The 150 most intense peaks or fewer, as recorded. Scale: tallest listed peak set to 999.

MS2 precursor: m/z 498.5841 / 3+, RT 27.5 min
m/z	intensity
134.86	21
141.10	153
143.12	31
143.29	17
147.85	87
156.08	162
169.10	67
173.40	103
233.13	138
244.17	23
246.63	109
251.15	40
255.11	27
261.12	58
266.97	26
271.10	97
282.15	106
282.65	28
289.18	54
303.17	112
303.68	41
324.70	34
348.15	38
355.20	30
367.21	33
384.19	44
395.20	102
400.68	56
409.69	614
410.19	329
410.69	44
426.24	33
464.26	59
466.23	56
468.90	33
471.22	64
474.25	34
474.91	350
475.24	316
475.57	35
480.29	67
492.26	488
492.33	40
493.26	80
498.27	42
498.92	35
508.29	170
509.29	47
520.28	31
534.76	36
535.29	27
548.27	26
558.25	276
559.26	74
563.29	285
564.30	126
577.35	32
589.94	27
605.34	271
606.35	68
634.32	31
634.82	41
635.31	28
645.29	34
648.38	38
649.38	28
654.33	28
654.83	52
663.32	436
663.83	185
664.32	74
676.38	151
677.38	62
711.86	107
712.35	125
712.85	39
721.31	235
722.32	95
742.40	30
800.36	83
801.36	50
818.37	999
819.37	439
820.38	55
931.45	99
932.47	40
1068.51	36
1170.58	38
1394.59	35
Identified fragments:
- 141.10: a2
- 156.08: y1
- 169.10: b2
- 233.13: PY-CO internal
- 251.15: HI internal
- 261.12: PY internal
- 271.10: y2
- 282.15: b6^2
- 282.65: b6^2 iso1
- 348.15: PYS internal
- 355.20: PGTV internal
- 384.19: y3
- 395.20: GTVH internal
- 400.68: y7-H2O^2
- 409.69: y7^2
- 410.19: y7^2 iso1
- 410.69: y7^2 iso2
- 426.24: b5
- 466.23: y8^2
- 471.22: y4
- 474.91: y13^3
- 475.24: y13^3 iso1
- 475.57: y13^3 iso2
- 492.26: PGTVH internal
- 493.26: PGTVH internal iso1
- 534.76: y9^2
- 548.27: PYSSL internal
- 558.25: y5
- 559.26: y5 iso1
- 563.29: b6
- 564.30: b6 iso1
- 605.34: PGTVHI internal
- 606.35: PGTVHI internal iso1
- 634.82: y11^2
- 648.38: a7
- 663.32: y12^2
- 676.38: b7
- 677.38: b7 iso1
- 711.86: y13^2
- 712.35: y13^2 iso1
- 712.85: y13^2 iso2
- 721.31: y6
- 722.32: y6 iso1
- 800.36: y7-H2O
- 801.36: y7-H2O iso1
- 818.37: y7
- 819.37: y7 iso1
- 931.45: y8
- 1068.51: y9
Interpretation: APGTVHIPYSSLDH (99%)
Mods: none; Chemical formula: C67H100N18O21; Monoisotopic mass: 1492.7310 Da; Cleavages seen: 12 of 13; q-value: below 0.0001; Protein match: cysteine-S-conjugate beta-lyase (patB, A0A0D8FX10); Protein positions: 209-222; Neutral mass: 1492.730 Da

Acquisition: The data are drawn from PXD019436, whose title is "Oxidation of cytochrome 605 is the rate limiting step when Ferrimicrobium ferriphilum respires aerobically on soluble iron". The sample was prepared from Ferrimicrobium acidiphilum DSM 19497. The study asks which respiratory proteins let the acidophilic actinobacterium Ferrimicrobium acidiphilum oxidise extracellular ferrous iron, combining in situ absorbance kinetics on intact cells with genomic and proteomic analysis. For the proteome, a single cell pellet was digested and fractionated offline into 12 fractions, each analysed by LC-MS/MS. Sample conditions: run type: fraction series; strain: DSM 19497; material: cells; fraction: basic reverse phase fraction 08. Peptides were produced with trypsin as the protease. These are HCD spectra acquired on Orbitrap Fusion.